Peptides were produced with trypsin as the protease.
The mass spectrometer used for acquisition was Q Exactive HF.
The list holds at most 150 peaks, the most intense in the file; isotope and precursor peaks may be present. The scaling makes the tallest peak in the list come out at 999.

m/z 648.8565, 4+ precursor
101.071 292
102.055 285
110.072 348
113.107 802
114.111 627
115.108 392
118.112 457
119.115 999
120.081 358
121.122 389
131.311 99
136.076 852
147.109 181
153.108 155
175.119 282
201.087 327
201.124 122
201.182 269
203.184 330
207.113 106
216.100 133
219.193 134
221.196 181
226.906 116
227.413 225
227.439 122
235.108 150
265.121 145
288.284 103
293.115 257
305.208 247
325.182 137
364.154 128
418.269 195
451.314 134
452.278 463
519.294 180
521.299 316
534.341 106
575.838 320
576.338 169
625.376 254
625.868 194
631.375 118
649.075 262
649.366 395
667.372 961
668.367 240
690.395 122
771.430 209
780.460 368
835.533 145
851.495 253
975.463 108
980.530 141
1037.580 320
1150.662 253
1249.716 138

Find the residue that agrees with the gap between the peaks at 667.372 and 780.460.
A residue mass of 113.084, that of leucine or isoleucine (L/I), matches the observed gap of 113.088.

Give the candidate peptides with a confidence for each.
#1 [+304.2054]-FSQLAEAYEVLSDEVK[+304.2054]R - 99%

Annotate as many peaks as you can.
101.071 immonium Q; 102.055 immonium E; 113.107 reporter; 114.111 reporter; 115.108 reporter; 118.112 reporter; 119.115 reporter; 121.122 reporter; 136.076 immonium Y; 175.119 y1; 201.087 internal-AE; 201.124 internal-LS; 207.113 internal-AY-CO; 216.100 internal-SQ; 235.108 internal-AY; 293.115 internal-YE; 418.269 y4 2+; 452.278 b1; 519.294 y6 2+; 521.299 b2-H2O; 575.838 y7 2+; 576.338 y7 2+ M+1; 625.376 y8 2+; 667.372 b3; 771.430 y10 2+; 780.460 b4; 835.533 y4; 851.495 b5; 980.530 b6; 1037.580 y6; 1150.662 y7

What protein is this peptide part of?
DnaJ homolog subfamily A member 3, mitochondrial (A0A8C2XWB8), residues 144 to 160 (other genes whose proteins hold it: 5).

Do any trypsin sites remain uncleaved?
1, on the C-terminal side of K16.

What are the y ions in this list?
y1, y4, y6, y7, y8 and y10.

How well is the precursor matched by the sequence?
Calculated m/z: 648.8587; error: -3.4 ppm.